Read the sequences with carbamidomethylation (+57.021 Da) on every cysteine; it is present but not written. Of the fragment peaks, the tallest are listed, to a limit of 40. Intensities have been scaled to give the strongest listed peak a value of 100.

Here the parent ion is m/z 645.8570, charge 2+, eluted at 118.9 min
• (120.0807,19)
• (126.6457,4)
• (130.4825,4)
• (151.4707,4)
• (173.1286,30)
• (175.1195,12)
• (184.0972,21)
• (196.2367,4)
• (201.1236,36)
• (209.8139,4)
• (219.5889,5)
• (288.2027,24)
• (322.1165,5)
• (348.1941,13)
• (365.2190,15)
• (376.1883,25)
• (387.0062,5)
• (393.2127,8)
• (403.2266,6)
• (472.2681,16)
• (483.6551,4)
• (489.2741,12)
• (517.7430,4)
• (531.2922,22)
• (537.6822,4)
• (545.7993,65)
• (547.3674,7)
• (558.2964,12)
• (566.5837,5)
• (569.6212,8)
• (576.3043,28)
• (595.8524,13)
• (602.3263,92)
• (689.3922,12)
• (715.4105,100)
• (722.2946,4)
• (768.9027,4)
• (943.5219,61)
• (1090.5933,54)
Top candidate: SLFK(succ)IAQDIR
Est. probability: 90%
PTMs: succinylation on K4
Molecular formula: C58H95N15O18
Mass error: +1.2 ppm
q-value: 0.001
Taxon: Saccharomyces cerevisiae
Order not fixed by the main ion series: S1-L2
Labelled peaks:
  175.1195 y1
  288.2027 y2
  403.2266 y3
  531.2922 y4
  602.3263 y5
  715.4105 y6
  943.5219 y7
  472.2681 y7++
  1090.5933 y8
  545.7993 y8++
  201.1236 b2
  348.1941 b3
  576.3043 b4
  689.3922 b5
  558.2964 b4-H2O
  173.1286 a2
  376.1883 internal-FK(succ)
  489.2741 internal-LFK(succ)
  120.0807 F immonium

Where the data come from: Sampled organism(s): Saccharomyces cerevisiae. Sample details: material: mitochondria (mitoplasts); genotype: wild type; extract: anti-succinyllysine enrichment. Digest: trypsin. The peptide ions were fragmented by HCD; the mass spectrometer was LTQ Orbitrap Elite.